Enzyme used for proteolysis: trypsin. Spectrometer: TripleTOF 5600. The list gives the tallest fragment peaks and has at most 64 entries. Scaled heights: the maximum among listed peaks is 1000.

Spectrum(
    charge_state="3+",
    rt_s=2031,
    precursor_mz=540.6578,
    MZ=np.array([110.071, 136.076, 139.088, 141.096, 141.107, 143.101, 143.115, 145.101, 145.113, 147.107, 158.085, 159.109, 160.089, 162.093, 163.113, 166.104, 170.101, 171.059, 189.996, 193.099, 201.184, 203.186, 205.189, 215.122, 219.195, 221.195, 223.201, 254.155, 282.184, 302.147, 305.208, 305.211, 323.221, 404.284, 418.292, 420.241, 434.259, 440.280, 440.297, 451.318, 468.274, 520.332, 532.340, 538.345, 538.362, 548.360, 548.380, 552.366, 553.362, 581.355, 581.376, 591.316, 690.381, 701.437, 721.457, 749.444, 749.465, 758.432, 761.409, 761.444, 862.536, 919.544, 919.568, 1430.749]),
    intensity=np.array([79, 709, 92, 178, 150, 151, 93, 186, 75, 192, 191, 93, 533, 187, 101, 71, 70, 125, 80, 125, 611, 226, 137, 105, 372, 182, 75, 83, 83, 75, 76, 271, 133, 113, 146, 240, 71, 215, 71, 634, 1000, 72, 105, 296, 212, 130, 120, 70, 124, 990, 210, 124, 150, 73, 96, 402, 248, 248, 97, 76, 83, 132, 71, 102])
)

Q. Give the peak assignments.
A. 451.318 (y1) | 538.345 (y2) | 758.432 (y4) | 468.274 (b1) | 581.355 (b2) | 749.444 (b4) | 862.536 (b5) | 919.544 (b6) | 520.332 (y2-H2O) | 440.280 (a1) | 553.362 (a2) | 136.076 (imm. Y) | 305.211 (whole tag)

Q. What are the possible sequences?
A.
* (itraq8)-YLPALGYSK(itraq8) (confidence 0.99)

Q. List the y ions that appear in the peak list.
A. y1, y2 and y4.

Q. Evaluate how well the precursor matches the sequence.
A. The theoretical value, m/z 540.6587, yields a relative error of -1.7 ppm.

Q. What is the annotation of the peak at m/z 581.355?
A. m/z 581.355: b2, the first 2 residues (YL), charge 1+.